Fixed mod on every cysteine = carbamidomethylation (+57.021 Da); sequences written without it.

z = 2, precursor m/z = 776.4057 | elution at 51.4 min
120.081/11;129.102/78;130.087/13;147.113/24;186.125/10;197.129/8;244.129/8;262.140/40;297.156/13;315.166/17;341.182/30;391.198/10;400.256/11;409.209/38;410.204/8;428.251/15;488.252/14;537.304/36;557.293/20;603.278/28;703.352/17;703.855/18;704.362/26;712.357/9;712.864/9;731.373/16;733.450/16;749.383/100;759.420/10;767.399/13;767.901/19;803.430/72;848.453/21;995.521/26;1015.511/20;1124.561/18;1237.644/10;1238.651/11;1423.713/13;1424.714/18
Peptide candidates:
#1 KGELEFVPDKFDK: 99%
PTMs: none | Chemical formula: C72H110N16O22 | Monoisotopic mass: 1550.7981 Da | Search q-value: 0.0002 | Organism: Clostridioides difficile | Neutral mass: 1550.797 Da | Residues the ladder does not order: P8-D9
Fragment assignments:
| m/z | ion |
|---|---|
| 749.383 | y6 |
| 129.102 | y1-H2O |
| 803.430 | b7 |
| 262.140 | y2 |
| 409.209 | y3 |
| 537.304 | y4 |
| 341.182 | int. PDK |
| 603.278 | int. PDKFD |
| 995.521 | y8 |
| 704.362 | b6 |
| 147.113 | y1 |
| 848.453 | y7 |
| 1015.511 | b9 |
| 557.293 | b5 |
| 767.901 | precursor-NH3++ |
| 1124.561 | y9 |
| 703.855 | b12++ M+1 |
| 1424.714 | y12 M+1 |
| 703.352 | b12++ |
| 315.166 | b3 |
| 731.373 | y6-H2O |
| 428.251 | b4 |
| 488.252 | int. PDKF |
| 297.156 | b3-H2O |
| 130.087 | y1-NH3 |
| 1423.713 | y12 |
| 767.399 | precursor-H2O++ |
| 120.081 | imm(F) |
| 400.256 | a4 |
| 1238.651 | y10 M+1 |
| 1237.644 | y10 |
| 391.198 | y3-H2O |
| 186.125 | b2 |
| 712.864 | y12++ M+1 |
| 712.357 | y12++ |
| 244.129 | y2-H2O |
| 197.129 | int. VP |

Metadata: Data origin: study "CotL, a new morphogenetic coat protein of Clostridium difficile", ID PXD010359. The sample was obtained from Clostridioides difficile 630. Digestion protease: trypsin. Which instrument and fragmentation? Q Exactive HF and HCD.